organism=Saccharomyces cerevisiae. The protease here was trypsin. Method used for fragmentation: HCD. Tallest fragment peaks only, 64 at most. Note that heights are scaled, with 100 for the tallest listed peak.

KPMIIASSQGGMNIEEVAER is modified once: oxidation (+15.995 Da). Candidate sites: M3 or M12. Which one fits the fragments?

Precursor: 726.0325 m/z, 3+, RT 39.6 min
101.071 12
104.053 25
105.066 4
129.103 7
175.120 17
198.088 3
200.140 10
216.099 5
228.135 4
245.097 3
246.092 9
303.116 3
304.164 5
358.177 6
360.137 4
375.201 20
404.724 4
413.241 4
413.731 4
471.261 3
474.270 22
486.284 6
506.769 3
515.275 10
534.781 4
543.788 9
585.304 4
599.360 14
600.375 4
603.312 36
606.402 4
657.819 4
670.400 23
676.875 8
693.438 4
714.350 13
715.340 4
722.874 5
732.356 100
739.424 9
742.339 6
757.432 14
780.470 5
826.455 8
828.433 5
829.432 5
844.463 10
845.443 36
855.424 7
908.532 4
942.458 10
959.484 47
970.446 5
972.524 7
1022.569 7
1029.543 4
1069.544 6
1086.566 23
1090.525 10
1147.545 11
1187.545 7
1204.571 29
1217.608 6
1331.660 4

Take b6 at 670.400, b11 at 1086.566 and y11 at 1204.571: this evidence fits M3 and not M12. The site is M3: KPM(ox)IIASSQGGMNIEEVAER.

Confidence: firm, 99%
Fragment assignments:
ion	m/z
y1	175.120
y2	304.164
y3	375.201
y4	474.270
y5	603.312
y6	732.356
y7	845.443
y8	959.484
y9	1090.525
y10	1147.545
y11	1204.571
b5	599.360
b6	670.400
b7	757.432
b8	844.463
b9	972.524
b10	1029.543
b10++	515.275
b11	1086.566
b11++	543.788
b12	1217.608
b13	1331.660
b14++	722.874
y3-NH3	358.177
y5-H2O	585.304
y6-H2O	714.350
y8-NH3	942.458
y11-NH3	1187.545
b2-NH3++	105.066
b6-CH4SO	606.402
b7-H2O	739.424
b8-CH4SO	780.470
b8-H2O	826.455
b8-H2O++	413.731
b11-CH4SO	1022.569
b11-NH3	1069.544
b11-H2O++	534.781
b13-NH3++	657.819
int. SQ-H2O	198.088
int. NI-CO	200.140
int. SQ	216.099
int. NI	228.135
int. PM(ox)	245.097
int. MN	246.092
int. GMN	303.116
int. GGMN	360.137
imm. Q	101.071
imm. M	104.053